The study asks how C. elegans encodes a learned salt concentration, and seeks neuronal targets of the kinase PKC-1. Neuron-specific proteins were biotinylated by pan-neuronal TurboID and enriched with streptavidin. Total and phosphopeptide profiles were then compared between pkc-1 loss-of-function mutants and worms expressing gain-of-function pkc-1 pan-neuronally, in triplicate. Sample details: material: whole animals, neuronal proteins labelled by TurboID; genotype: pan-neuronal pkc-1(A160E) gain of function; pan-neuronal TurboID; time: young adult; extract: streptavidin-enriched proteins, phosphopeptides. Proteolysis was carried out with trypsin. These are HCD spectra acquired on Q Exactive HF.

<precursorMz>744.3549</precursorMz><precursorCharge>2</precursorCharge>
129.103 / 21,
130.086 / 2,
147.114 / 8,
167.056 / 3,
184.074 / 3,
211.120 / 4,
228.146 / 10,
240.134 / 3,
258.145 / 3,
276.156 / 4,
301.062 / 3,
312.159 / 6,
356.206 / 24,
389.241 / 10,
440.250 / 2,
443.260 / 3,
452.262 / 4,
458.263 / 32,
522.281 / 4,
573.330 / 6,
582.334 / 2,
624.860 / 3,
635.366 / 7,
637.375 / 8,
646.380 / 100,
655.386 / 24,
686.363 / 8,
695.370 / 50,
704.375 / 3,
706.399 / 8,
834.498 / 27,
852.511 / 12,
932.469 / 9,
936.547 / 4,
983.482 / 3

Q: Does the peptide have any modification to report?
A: Yes, list phosphorylation on S5 and phosphorylation on S9.

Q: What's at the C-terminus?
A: Lysine, i.e. K.

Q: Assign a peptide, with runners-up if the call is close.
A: {"ARQPS[Phospho]IAKS[Phospho]LEK": "firm, 99%"}

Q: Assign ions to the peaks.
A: 129.10 [y1-H2O+], 130.09 [y1-NH3+], 147.11 [y1+], 211.12 [b2-NH3+], 228.15 [b2+], 258.15 [y2-H2O+], 276.16 [y2+], 356.21 [b3+], 389.24 [y3+], 458.26 [y4-H3PO4+], 522.28 [b5-H3PO4+], 635.37 [b6-H3PO4+], 695.37 [parent-H3PO4++], 706.40 [b7-H3PO4+], 834.50 [b8-H3PO4+], 932.47 [b8+]

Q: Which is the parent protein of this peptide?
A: Uncharacterized helicase C28H8.3 (C28H8.3, Q09475), residues 29 to 40.

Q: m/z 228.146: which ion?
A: Ion: b2+. m/z: 228.146. Corresponds to the first 2 residues (AR), charge 1+.